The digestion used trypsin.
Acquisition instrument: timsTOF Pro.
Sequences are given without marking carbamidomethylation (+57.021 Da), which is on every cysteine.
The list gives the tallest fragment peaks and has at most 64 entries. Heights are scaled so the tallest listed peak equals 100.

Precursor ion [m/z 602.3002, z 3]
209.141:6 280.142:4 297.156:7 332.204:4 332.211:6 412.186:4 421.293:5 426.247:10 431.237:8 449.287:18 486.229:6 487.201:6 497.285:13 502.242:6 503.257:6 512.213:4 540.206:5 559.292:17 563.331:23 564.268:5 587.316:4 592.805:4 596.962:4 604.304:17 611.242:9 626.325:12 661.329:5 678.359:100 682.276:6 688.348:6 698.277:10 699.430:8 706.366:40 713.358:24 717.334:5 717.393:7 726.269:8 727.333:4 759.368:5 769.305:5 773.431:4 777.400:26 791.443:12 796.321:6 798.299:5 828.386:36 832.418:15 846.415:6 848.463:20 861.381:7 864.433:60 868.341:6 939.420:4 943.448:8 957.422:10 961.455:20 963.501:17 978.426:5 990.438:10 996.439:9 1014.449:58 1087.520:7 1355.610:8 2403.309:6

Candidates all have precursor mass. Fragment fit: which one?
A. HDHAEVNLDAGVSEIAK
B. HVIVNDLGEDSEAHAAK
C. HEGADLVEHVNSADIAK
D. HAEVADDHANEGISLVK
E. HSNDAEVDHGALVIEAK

B, peptide HVIVNDLGEDSEAHAAK.

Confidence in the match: very strong
Annotation: a2 at 209.141; int AHA at 280.142; b3-H2O at 332.211; a4 at 421.293; y4 at 426.247; b4 at 449.287; y5 at 497.285; b5 at 563.331; y11^2 at 564.268; y6 at 626.325; b6-NH3 at 661.329; b6 at 678.359; y7 at 713.358; b7-H2O at 773.431; b7 at 791.443; y8 at 828.386; b8 at 848.463; y9-H2O at 939.420; y9 at 957.422; y10-H2O at 996.439; y10 at 1014.449